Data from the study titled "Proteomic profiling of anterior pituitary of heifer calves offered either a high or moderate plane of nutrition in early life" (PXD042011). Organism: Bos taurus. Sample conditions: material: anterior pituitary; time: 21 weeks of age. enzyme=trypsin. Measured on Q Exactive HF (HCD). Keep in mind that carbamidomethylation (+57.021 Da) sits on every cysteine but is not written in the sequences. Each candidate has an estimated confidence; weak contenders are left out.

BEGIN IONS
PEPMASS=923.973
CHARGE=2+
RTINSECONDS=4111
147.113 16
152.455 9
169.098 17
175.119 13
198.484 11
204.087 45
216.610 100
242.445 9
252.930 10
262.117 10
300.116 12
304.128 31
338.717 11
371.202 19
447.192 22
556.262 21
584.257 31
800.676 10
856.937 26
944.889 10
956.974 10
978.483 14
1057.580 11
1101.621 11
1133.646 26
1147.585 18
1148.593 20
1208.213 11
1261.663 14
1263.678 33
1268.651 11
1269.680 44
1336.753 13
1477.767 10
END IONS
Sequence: FNANHPFLFFIQHSK [probable, 90%]
PTMs: none; Chemical formula: C90H123N23O20; Intensity explained: 22%; Bonds covered: 5 of 14; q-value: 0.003; Precursor neutral mass: 1845.931 Da; Order taken from the database: F1-N2, A3-N4, P6-Q12, H13-S14
Explained peaks: 147.113 [y1]; 262.117 [b2]; 371.202 [y3]; 447.192 [b4]; 556.262 [a5]; 584.257 [b5]; 1263.678 [y10]